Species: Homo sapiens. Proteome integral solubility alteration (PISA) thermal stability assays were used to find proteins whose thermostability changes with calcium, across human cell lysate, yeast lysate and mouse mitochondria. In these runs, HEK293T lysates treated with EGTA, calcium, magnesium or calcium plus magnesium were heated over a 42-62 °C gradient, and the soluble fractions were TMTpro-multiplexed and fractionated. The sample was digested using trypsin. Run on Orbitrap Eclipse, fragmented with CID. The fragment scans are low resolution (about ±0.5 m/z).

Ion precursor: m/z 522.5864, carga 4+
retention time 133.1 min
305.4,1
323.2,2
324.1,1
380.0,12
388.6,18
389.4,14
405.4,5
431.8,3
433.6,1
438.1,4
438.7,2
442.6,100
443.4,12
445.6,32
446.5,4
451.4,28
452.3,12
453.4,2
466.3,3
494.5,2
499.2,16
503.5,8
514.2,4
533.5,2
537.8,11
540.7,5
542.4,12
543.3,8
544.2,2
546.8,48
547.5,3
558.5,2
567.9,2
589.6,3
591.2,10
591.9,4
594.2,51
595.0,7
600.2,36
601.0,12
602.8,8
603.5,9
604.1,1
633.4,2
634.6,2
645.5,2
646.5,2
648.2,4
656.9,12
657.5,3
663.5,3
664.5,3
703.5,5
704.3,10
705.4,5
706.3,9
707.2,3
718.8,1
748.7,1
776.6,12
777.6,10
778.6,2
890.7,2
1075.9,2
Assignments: 442.6 (y2 2+); 594.2 (b9-H2O 2+); 546.8 (b8 2+); 600.2 (y5 2+); 445.6 (b6 2+); 451.4 (y1); 388.6 (b5 2+); 499.2 (y3 2+); 380.0 (b5-H2O 2+); 656.9 (y6 2+); 776.6 (b5); 542.4 (y4 2+); 452.3 (y1 13C); 591.2 (y5-H2O 2+); 602.8 (b9 2+); 663.5 (b4)
Best match: (tmtpro)-AVSTLIDSLK(tmtpro)K(tmtpro) (0.99)
Modifications: a TMTpro tag on the N-terminus, a TMTpro tag on K10 and a TMTpro tag on K11
Formula: C76[13C]21H170N16[15N]6O26
Intensity explained: 66%
Bond coverage: 7 of 10
Protein: Protein MON2 homolog (MON2, Q7Z3U7)
Organism: Homo sapiens
Order not shown by the fragments: A1-T4